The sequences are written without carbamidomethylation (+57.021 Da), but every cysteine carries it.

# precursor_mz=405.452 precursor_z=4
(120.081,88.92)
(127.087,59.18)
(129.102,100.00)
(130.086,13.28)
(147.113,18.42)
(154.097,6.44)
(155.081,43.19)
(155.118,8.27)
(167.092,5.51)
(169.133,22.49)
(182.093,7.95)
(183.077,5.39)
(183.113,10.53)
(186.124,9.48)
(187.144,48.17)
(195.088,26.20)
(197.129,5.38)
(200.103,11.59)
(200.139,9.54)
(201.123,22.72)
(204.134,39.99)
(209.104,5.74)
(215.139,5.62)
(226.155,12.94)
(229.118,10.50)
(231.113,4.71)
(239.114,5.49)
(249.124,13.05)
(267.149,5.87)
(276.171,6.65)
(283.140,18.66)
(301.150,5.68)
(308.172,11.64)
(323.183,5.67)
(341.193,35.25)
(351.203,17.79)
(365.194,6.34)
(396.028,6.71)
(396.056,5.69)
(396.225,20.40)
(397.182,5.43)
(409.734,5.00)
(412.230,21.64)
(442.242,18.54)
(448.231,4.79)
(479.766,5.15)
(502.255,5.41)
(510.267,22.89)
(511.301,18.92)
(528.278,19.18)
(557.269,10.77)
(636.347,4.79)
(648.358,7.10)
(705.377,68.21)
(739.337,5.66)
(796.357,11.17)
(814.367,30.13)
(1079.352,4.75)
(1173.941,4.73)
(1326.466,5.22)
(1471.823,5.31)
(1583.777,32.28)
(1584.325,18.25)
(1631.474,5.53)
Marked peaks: 147.113 (y1), 204.134 (y2), 341.193 (y3), 442.242 (y4), 557.269 (y5), 814.367 (y7), 155.081 (b2), 129.102 (y1-H2O), 130.086 (y1-NH3), 186.124 (y2-H2O), 323.183 (y3-H2O), 796.357 (y7-H2O), 127.087 (a2), 226.155 (a3), 120.081 (F immonium)
Top candidate: GPVEFFKEQDTHGK
Match probability: 0.99
Modified residues: none
Backbone bonds with an ion: 7 of 13
Species: Schistosoma mansoni
Residues the ladder does not order: G1-P2, V3-K7, E8-Q9
Probable co-eluting peptide: QATINIGTIGHVAHGK (4+), giving 200.103 (b2), 301.150 (b3), 412.230 (y4), 511.301 (y5), 528.278 (b5), 648.358 (y6), 705.377 (y7)

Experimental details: The sample was obtained from Schistosoma mansoni. Conditions of this sample: material: esophageal fragment; time: adult, 45 days after mouse infection. Proteins were proteolysed with trypsin.